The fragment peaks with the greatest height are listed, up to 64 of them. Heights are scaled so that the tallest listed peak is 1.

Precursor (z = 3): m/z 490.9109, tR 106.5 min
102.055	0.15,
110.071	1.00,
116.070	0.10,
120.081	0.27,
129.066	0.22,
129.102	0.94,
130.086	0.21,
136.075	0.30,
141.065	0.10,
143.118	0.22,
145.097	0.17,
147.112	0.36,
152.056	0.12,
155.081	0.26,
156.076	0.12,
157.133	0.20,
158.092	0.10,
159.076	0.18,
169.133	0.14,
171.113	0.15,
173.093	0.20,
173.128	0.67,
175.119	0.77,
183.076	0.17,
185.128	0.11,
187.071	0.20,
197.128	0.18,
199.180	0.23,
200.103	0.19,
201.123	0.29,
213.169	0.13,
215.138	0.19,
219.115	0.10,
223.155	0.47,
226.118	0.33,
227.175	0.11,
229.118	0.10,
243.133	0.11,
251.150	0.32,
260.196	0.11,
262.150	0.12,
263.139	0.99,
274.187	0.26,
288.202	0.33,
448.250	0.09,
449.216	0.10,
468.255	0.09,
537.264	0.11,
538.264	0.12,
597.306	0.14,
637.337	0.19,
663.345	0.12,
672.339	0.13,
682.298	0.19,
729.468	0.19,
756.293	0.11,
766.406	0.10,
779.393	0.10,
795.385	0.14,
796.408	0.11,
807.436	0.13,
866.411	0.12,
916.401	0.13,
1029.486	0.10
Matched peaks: 175.119: y1 +R, 262.150: y2 +S, 448.250: y4 +VS, 672.339: y6 +SH, 916.401: y8 +DE, 1029.486: y9 +L, 200.103: b2 +AQ, 158.092: y1-NH3, 183.076: b2-NH3, 102.055: imm(E), 110.071: imm(H)
Assignment: AQEILDESHVSSR
Reliability: confident, 99%
Also possible: none
Mods: none; Calculated monoisotopic mass: 1469.7110 Da; Error: -0.1 ppm; Matched intensity: 20%; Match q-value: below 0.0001; Source protein: Nesprin-1 (SYNE1, U3E960); Taxon: Callithrix jacchus; Observed mass: 1469.711 Da

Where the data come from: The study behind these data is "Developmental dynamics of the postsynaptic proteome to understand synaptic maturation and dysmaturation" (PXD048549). Species listed for the study: Callithrix jacchus and Mus musculus. Digestion was done with trypsin. Note that the data were acquired on Q Exactive HF-X with HCD fragmentation.